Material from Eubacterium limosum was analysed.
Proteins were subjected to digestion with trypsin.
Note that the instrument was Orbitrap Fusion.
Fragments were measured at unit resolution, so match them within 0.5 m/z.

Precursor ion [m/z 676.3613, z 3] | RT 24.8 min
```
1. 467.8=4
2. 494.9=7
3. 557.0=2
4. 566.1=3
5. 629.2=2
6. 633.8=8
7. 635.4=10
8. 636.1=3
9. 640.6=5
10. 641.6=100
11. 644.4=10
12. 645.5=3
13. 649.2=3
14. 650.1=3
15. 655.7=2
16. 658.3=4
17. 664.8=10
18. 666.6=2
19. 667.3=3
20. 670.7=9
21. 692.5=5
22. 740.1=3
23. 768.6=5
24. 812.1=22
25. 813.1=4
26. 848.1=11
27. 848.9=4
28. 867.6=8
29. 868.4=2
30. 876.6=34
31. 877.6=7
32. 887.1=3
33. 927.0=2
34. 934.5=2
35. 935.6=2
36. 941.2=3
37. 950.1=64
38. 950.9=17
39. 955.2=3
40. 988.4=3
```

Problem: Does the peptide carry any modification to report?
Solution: No, nothing to report.

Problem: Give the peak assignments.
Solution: y17++ = 950.1; y16++ = 876.6; y15++ = 812.1; y6+ = 644.4; p-H2O+++ = 670.7; y17+++ = 633.8; y14++ = 768.6; b12++ = 692.5; y6+ isotope = 645.5; y13++ = 740.1

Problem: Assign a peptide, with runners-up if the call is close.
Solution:
1. KFESGSLRPEHDSVVALR (99%)

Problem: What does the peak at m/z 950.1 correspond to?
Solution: m/z 950.1 = y17++; the last 17 residues (FESGSLRPEHDSVVALR), charge 2+.

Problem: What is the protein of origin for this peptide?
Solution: DUF111 family protein (PTZ04_00560, A0ABT5UIM3), residues 115 to 132; it is shared, with other genes numbering 2.

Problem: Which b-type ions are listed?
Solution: b12.

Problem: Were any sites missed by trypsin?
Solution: 1 found, after K1.